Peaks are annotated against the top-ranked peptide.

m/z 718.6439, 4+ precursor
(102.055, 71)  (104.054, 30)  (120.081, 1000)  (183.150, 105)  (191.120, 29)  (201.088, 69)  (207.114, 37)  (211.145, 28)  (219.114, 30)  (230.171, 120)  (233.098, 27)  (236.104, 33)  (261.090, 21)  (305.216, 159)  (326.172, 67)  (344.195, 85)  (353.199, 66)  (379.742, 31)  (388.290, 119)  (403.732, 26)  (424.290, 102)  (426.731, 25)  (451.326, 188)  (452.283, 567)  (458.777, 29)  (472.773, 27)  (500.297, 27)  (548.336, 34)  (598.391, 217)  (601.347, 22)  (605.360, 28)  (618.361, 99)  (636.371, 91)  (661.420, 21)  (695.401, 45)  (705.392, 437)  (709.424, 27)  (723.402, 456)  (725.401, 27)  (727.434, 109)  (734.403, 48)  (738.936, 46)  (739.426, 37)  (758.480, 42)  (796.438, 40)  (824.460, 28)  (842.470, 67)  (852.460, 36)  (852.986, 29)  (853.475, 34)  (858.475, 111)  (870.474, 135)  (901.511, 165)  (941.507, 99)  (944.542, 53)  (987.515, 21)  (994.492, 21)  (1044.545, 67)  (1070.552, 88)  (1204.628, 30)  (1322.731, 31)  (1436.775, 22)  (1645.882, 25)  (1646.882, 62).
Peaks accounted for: 102.055: Imm-E | 104.054: Imm-M | 120.081: Imm-F | 183.150: int PL-CO | 191.120: int FA-CO | 201.088: int AE | 211.145: int PL | 219.114: int FA | 233.098: int EM-CO | 261.090: int EM | 305.216: cleaved tag | 326.172: int PLD | 424.290: a1 | 451.326: y1 | 452.283: b1 | 548.336: int DK(tmtpro) | 598.391: y2 | 601.347: y10³⁺ | 605.360: int DK(tmtpro)G | 618.361: b3-H2O | 636.371: b3 | 661.420: int LDK(tmtpro) | 705.392: b4-H2O | 709.424: y3-H2O | 723.402: b4 | 727.434: y3 | 734.403: int DK(tmtpro)GE | 738.936: y7²⁺ | 758.480: int PLDK(tmtpro) | 796.438: y8²⁺ | 852.460: b5-H2O | 852.986: y9²⁺ | 858.475: y4 | 870.474: b5 | 901.511: y10²⁺ | 941.507: b6 | 944.542: int PLDK(tmtpro)GE | 987.515: y5 | 1044.545: y6 | 1070.552: b7
First choice: (tmtpro)-FPSSFAEPLDK(tmtpro)GEMEFK(tmtpro)
Confidence in the match: near certain, 99%
Mods: a TMTpro tag on the N-terminus, a TMTpro tag on K11 and a TMTpro tag on K17 | Elemental formula: C114[13C]21H206N22[15N]6O37S | Precursor mass error: +4.1 ppm | Protein: Microtubule-associated protein 2 (Map2, P20357) | Observed mass: 2870.546 Da | Order not shown by the fragments: P2-S3

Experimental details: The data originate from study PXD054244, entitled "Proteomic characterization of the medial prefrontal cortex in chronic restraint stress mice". Organism: Mus musculus. Sample conditions: material: medial prefrontal cortex. The sample was digested using trypsin. Analysis was carried out on Orbitrap Fusion Lumos.